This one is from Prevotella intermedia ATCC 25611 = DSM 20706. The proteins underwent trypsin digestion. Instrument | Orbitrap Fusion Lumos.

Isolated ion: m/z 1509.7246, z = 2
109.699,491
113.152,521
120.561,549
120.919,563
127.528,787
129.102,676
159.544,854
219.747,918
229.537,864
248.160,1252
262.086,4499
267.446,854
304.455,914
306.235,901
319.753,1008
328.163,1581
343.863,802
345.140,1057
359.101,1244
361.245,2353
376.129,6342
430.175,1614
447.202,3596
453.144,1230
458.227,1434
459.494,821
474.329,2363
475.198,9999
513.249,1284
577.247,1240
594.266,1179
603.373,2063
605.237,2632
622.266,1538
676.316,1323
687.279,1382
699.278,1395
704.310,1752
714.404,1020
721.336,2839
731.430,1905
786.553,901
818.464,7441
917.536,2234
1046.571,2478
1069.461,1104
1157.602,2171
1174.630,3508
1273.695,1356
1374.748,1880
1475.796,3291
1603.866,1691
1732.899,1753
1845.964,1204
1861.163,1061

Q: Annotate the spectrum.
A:
248.160	y2
361.245	y3
474.329	y4
603.373	y5
731.430	y6
818.464	y7
917.536	y8
1046.571	y9
1174.630	y10
1273.695	y11
1374.748	y12
1475.796	y13
1603.866	y14
1732.899	y15
262.086	b2
376.129	b3
475.198	b4
622.266	b5
721.336	b6
129.102	y1-H2O
714.404	y6-NH3
1157.602	y10-NH3
359.101	b3-NH3
605.237	b5-NH3
704.310	b6-NH3
447.202	a4
594.266	a5
328.163	NNV internal
345.140	SQE internal
453.144	YC[Carbamidomethyl]E internal
458.227	TVQE internal

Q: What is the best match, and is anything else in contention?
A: M[Oxidation]NNVFVYC[Carbamidomethyl]EIEQTTVQEVSQELLTK
Confidence: confident